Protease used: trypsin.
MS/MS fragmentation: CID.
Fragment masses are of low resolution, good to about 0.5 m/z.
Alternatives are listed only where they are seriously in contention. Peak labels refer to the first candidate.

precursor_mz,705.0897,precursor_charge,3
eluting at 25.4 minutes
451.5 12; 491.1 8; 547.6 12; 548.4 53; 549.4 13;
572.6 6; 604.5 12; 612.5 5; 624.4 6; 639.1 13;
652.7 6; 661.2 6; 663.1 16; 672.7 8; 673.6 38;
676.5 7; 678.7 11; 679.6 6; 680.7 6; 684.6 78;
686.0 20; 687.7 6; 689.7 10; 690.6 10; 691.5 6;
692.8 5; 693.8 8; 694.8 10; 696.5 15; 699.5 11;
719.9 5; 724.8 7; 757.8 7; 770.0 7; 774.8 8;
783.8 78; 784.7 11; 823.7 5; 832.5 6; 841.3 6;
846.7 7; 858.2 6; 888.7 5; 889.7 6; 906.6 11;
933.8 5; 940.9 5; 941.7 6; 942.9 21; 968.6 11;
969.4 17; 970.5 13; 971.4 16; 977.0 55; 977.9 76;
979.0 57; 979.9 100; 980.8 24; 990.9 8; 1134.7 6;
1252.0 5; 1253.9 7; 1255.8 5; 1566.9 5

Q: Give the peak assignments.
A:
- y1, 451.5
- y3, 980.8
- y3^2+, 491.1
- y5^2+, 604.5
- y7^2+, 719.9
- b3, 676.5
- b5, 906.6
- b2 or y2, 548.4
- y8^2+ or b8^2+, 783.8
- parent-H2O^3+, 699.5

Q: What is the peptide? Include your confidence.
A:
1) [+304.2071]-ENQTEINK[+304.2071]PK[+304.2071] (confidence 99%)

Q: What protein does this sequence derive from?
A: Abnormal spindle-like microcephaly-associated protein (ASPM, Q8IZT6), residues 507 to 516.

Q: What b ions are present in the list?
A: b3 and b5.

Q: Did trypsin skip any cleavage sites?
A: No.

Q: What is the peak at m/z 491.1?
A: At m/z 491.1: y3^2+, corresponding to the last 3 residues (KPK), charge 2+.